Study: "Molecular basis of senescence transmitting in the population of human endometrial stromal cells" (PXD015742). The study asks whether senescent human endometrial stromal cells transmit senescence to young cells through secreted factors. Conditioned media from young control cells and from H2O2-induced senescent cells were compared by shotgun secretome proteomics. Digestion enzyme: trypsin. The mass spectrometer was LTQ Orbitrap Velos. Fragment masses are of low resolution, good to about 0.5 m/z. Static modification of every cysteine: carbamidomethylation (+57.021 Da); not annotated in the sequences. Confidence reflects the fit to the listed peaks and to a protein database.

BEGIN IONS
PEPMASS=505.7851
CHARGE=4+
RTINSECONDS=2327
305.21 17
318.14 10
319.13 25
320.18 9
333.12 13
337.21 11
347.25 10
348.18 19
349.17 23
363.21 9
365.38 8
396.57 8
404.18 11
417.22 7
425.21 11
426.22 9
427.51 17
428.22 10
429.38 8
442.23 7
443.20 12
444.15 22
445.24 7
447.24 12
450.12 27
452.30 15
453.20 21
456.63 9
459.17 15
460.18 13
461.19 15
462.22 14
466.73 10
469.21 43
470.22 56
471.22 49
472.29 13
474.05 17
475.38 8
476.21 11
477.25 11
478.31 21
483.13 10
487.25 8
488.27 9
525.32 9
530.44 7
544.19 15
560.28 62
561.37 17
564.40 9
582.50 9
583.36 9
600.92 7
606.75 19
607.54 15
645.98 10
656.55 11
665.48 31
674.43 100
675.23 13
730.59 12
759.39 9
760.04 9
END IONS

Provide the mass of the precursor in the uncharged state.
With 1.00728 as the proton mass, (m/z − 1.00728) × 4 = 2019.111 Da.

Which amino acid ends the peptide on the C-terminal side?
Lysine, K.

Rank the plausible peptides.
TTLTGLRPGTEYGIGVSAVK (confidence 0.99)

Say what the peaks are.
404.18 = y4+; 560.28 = y6+ +GV; 730.59 = y8+ +GI; 417.22 = b4+; 564.40 = b11++; 645.98 = b12++ +Y; 674.43 = b13++ +G; 759.39 = b15++ +IG; 665.48 = b13-H2O++; 561.37 = y6+ isotope

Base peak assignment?
Peak at m/z 674.43, assigned b13++: the first 13 residues (TTLTGLRPGTEYG), charge 2+.

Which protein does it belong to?
Tenascin (TNC, P24821), residues 950 to 969.